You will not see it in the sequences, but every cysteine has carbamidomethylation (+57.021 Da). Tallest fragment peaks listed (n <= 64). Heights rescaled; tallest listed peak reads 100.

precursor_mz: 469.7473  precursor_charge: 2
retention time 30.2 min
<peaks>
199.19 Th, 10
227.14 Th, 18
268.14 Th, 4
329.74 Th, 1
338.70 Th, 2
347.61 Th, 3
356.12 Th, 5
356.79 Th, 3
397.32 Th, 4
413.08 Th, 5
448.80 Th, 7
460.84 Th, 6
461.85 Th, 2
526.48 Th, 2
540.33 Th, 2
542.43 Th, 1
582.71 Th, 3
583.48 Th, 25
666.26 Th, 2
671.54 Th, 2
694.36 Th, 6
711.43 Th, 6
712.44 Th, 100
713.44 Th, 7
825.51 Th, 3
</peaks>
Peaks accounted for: y2 +SR[Label:13C(6)] = 268.14, y3 +E = 397.32, y5 +GE = 583.48, y6 +E = 712.44, y6++ = 356.79, y7 +L = 825.51, b2 +LL = 227.14, b3 +E = 356.12, b5 +GE = 542.43, y6-H2O = 694.36, a2 = 199.19, precursor-H2O++ = 460.84, y6 iso1 = 713.44
Candidate sequences:
* LLEGEESR[Label:13C(6)]: 99%
Mods: a heavy SILAC label on R8
Precursor mass error: -1.2 ppm
Explained intensity: 84%
Bond coverage: 5 of 7
Observed mass: 937.480 Da
Order not shown by the fragments: G4-E5, S7-R8

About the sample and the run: The specimen is from Mus musculus. The study asks which proteins are induced by TGFβ in the mouse pituitary cell line TtT/GF, which has folliculostellate and pericyte-like properties. SILAC was used: vehicle-treated cells in light medium were mixed with heavy-labelled cells treated with TGFβ or with the TGFβ receptor I inhibitor SB431542, in three experiments, with fractionated samples measured twice. Sample details: strain: TtT/GF; material: cultured cells; silac mix: vehicle (light) and SB431542 TGFβ receptor I inhibitor (heavy); fraction: fraction 2. The sample was digested using trypsin. Run on LTQ Orbitrap. Fragment masses are of low resolution, good to about 0.5 m/z.